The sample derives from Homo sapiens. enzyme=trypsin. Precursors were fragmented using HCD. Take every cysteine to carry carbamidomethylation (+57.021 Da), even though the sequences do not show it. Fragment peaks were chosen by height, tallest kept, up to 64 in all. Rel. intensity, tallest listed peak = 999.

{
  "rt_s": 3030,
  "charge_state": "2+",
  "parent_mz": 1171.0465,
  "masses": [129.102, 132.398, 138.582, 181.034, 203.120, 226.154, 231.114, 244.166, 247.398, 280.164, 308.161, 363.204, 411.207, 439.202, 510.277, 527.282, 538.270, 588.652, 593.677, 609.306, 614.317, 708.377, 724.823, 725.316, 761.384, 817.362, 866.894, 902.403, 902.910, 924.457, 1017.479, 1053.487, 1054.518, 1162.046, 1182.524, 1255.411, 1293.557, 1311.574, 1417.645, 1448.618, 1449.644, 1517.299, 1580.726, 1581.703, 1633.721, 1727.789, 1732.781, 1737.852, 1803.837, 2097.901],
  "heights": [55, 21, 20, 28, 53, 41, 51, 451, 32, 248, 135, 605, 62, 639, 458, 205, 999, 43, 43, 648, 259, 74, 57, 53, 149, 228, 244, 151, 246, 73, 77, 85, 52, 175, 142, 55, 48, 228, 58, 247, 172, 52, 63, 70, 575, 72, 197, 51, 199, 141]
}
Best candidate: [Gln->pyro-Glu]-QPVMVAVGQHEEEYFSGPEPK
Est. probability: 99%
Modified residues: cyclisation to pyroglutamate on the N-terminus; Elemental formula: C105H153N25O34S; Precursor error: +2.2 ppm; Order not fixed by the main ion series: Q1-V3, G8-Q9, G17-E19, P20-K21
Identified fragments:
- b5, 538.270
- b6, 609.306
- b4, 439.202
- y14, 1633.721
- a5, 510.277
- y2, 244.166
- y6, 614.317
- a3, 280.164
- y12, 1448.618
- y16++ 13C, 902.910
- y15++, 866.894
- y14++, 817.362
- y11, 1311.574
- y5, 527.282
- y16, 1803.837
- y15, 1732.781
- precursor-H2O++, 1162.046
- y16++, 902.403
- y7, 761.384
- y10, 1182.524
- b19, 2097.901
- b3, 308.161
- y9, 1053.487
- y18++, 1017.479
- b7, 708.377
- y8, 924.457
- b15, 1727.789
- b14, 1580.726
- a4, 411.207
- b13, 1417.645
- y12++, 724.823
- y1-H2O, 129.102
- internal-VM-CO, 203.120
- internal-VM, 231.114
- y11-H2O, 1293.557
- y2-H2O, 226.154